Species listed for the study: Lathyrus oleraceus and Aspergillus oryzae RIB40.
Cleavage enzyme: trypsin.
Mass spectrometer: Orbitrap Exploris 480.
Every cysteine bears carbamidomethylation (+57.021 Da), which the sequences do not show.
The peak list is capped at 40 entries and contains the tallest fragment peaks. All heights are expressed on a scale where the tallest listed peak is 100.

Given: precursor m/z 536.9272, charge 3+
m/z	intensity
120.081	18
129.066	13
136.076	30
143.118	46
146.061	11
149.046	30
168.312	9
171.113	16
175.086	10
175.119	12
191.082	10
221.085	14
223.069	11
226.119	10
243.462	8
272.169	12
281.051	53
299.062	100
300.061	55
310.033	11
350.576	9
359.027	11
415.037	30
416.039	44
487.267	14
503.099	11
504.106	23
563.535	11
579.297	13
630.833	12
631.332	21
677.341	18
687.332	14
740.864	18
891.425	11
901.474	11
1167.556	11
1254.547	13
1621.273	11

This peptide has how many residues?
The peptide is 14 residues long.

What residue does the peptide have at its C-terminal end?
It is arginine (R).

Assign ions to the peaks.
175.119 is y1, 272.169 is y2, 487.267 is y4, 677.341 is y5, 891.425 is y7, 1167.556 is y9, 171.113 is b2, 143.118 is a2, 120.081 is imm(F)

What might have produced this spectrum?
AVSPSFEDVW(kyn)SQPR, 0.90

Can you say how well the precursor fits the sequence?
Calculation gives m/z 536.9266, hence an error of +1.1 ppm.